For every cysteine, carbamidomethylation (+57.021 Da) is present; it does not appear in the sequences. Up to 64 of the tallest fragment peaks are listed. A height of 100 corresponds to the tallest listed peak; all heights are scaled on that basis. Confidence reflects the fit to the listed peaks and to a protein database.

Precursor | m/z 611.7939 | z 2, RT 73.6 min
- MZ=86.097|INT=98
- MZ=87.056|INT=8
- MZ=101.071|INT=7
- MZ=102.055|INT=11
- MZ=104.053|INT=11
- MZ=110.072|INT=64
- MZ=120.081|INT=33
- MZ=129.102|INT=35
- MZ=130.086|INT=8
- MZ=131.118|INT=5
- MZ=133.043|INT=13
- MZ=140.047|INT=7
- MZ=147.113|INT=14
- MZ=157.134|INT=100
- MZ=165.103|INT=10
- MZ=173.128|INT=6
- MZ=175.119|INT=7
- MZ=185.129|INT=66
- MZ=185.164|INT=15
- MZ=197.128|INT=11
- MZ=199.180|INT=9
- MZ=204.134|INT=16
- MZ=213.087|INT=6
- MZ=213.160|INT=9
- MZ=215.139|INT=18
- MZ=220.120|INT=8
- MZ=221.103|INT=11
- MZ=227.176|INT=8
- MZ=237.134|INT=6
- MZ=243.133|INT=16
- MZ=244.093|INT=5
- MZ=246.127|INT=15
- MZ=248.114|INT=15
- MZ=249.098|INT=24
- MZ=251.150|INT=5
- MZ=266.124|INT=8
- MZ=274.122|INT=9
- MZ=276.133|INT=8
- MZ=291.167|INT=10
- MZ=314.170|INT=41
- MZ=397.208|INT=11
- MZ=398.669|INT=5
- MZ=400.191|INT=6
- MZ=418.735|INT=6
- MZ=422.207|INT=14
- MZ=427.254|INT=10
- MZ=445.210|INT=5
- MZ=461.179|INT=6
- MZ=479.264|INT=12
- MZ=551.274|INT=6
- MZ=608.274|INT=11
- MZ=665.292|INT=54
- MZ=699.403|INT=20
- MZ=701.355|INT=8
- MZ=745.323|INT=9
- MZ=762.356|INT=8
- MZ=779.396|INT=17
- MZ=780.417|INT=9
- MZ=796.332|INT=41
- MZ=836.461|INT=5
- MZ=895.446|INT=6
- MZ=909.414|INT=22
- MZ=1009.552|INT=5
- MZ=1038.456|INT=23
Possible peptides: {"AIELMGGEMGSK": "confident"}
Modified residues: none | Precursor mass error: -0.1 ppm | Intensity explained: 56% | Bonds covered: 8 of 11 | Protein match: fumarate hydratase (NEMVEDRAFT_v1g237597, A7SYK1) | Location: 149-160 | Organism: Nematostella vectensis | Precursor neutral mass: 1221.573 Da
Interpreted peaks: L/I immonium 86.097, E immonium 102.055, M immonium 104.053, y1-H2O 129.102, y1-NH3 130.086, y1 147.113, a2 157.134, b2 185.129, int(IE-CO) 215.139, int(IE) 243.133, int(GGE) 244.093, y3 291.167, b3 314.170, y8++ 398.669, y4 422.207, b4 427.254, y6 608.274, y7 665.292, y8 796.332, y9 909.414, y10 1038.456

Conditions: Derived from Nematostella vectensis. Digest: trypsin. The measurements used Q Exactive as the mass spectrometer and HCD for fragmentation.